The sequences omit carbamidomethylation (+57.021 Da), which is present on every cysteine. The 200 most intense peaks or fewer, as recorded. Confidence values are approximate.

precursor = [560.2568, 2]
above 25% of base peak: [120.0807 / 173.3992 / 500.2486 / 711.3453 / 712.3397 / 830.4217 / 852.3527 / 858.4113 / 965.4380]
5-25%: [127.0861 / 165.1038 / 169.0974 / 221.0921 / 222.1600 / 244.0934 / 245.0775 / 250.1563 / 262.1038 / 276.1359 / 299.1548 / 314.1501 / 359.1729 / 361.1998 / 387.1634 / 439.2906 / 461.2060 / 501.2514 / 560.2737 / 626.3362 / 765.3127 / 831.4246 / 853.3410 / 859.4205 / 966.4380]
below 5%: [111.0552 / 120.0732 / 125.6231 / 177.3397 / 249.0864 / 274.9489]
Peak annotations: 262.1038 y2, 387.1634 b3, 500.2486 b4, 299.1548 b5²⁺, 711.3453 b6, 858.4113 b7, 244.0934 y2-H2O, 245.0775 y2-NH3, 359.1729 a3, 830.4217 a7, 276.1359 int. FQ, 120.0807 immonium F, 501.2514 b4 M+1, 831.4246 a7 M+1, 859.4205 b7 M+1
Peptide candidates:
* RDDLPNFQD	secure, 99%
Mods: none | Chemical formula: C47H70N14O18 | Monoisotopic mass: 1118.4993 Da | Share of listed intensity explained: 58% | Cleavages seen: 5 of 8 | Protein: Aspartyl/asparaginyl beta-hydroxylase (FEAC_21390, A0A0D8FS92) | Position in protein: 90-98 | Precursor neutral mass: 1118.499 Da

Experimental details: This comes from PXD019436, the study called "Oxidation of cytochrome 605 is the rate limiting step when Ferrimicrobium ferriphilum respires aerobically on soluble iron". Sampled organism(s): Ferrimicrobium acidiphilum DSM 19497. Experimental condition: run type: fraction series; strain: DSM 19497; material: cells; fraction: basic reverse phase fraction 03. Proteins were cut into peptides with trypsin. Mass spectrometer Orbitrap Fusion, fragmentation HCD.